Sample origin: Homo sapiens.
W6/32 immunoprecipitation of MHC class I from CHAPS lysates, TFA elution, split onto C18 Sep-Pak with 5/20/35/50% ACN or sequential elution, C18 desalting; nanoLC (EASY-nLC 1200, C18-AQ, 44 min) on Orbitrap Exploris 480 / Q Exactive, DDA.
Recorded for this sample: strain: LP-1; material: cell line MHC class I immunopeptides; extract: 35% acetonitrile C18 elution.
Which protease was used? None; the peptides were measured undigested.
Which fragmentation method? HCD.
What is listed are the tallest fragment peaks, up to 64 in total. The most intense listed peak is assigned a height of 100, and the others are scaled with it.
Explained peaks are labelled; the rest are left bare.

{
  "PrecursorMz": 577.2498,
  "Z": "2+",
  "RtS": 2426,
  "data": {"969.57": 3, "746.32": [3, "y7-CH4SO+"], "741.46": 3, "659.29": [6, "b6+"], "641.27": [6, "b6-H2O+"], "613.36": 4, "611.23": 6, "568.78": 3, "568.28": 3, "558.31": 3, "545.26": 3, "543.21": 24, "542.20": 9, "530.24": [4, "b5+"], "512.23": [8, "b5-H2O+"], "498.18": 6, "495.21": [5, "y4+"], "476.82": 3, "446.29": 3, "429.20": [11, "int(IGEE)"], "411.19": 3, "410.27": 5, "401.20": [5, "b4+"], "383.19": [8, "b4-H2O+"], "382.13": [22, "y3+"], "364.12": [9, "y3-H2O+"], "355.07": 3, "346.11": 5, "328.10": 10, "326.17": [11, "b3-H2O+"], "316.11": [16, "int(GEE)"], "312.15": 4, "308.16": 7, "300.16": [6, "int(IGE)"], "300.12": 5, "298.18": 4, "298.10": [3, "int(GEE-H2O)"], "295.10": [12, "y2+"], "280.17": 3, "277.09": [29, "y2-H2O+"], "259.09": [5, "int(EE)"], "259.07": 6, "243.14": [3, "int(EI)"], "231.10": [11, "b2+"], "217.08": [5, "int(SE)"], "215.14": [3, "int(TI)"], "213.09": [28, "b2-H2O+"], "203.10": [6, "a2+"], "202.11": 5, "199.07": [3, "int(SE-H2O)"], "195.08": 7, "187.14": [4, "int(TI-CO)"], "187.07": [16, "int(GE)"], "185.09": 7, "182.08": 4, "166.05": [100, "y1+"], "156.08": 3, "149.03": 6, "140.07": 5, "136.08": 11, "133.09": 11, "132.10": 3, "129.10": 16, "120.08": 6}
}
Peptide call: ETIGEEISEM[+15.9949] 99%
Modified residues: oxidation on M10
Chemical formula: C46H76N10O22S
Precursor mass error: -0.5 ppm
Bonds covered: 7 of 9
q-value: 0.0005
Protein's organism: Homo sapiens
Order not fixed by the main ion series: E1-T2, I3-G4